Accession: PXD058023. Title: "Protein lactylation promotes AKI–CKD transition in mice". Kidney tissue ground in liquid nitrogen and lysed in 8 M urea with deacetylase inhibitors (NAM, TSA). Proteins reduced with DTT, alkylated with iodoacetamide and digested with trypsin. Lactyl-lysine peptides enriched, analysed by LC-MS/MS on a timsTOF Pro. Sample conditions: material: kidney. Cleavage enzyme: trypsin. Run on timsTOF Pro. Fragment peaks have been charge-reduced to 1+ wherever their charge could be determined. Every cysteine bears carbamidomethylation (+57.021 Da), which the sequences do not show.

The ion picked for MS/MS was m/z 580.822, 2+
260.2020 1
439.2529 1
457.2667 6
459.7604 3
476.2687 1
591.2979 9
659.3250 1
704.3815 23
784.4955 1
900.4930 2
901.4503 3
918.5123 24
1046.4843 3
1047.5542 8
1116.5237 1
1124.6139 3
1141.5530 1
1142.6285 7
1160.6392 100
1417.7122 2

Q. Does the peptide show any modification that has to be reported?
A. Yes, the peptide bears hydroxyisobutyrylation on K3.

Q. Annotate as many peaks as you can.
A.
439.25 b3-H2O
457.27 b3
459.76 y7^2
476.27 y4
591.30 y5
704.38 y6
901.45 b7
918.51 y7
1047.55 y8
1160.64 prec

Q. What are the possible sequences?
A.
  LEK(+86.04)LDTDLK [90%]